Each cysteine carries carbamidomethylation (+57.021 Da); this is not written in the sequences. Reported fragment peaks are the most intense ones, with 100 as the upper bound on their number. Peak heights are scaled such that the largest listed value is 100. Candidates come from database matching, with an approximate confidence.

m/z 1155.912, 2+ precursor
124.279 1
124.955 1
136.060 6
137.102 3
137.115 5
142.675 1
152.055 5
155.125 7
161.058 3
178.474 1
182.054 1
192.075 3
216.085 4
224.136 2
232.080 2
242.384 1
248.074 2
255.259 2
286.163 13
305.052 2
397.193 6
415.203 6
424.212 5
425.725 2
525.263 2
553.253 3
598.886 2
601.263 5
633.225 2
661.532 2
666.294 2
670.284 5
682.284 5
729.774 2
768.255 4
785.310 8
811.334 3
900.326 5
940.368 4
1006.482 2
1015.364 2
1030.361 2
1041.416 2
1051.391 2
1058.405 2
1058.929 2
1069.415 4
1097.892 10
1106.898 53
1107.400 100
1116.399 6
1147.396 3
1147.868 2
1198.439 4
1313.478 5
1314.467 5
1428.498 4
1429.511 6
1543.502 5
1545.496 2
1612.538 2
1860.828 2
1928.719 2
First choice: R(+10)GAEEEEEEEDDDS(ph)GEEMK(+8), high, 99%
Calculated monoisotopic mass: 2309.8122 Da
Backbone bonds with an ion: 15 of 18
Protein: Dematin (DMTN, Q08495)
Protein's organism: Homo sapiens
Observed mass: 2309.809 Da
Residues the ladder does not order: R1-G2, A3-E4, G15-E16
What each peak is: y1-H2O 137.12, y1 155.13, b2 224.14, y2 286.16, y3-H2O 397.19, y3 415.20, b4 424.21, a5 525.26, b5 553.25, y5 601.26, y6-H3PO4 670.28, b6 682.28, y6 768.26, y7-H3PO4 785.31, b7 811.33, y8-H3PO4 900.33, b8 940.37, y9-H3PO4 1015.36, a9 1041.42, b9-H2O 1051.39, b9 1069.42, precursor-H3PO4++ 1106.90, precursor-H3PO4++ 13C 1107.40, precursor-NH3++ 1147.40, b10 1198.44, b11 1313.48, b11 13C 1314.47, b12 1428.50, b12 13C 1429.51, b13 1543.50, b14-H3PO4 1612.54

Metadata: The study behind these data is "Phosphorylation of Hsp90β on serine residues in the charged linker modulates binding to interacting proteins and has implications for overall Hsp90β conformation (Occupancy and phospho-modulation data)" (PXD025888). Sample species: Homo sapiens. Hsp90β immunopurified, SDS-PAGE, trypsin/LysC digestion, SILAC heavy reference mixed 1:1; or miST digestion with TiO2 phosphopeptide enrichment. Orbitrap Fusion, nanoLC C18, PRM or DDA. These spectra were measured on Orbitrap Fusion.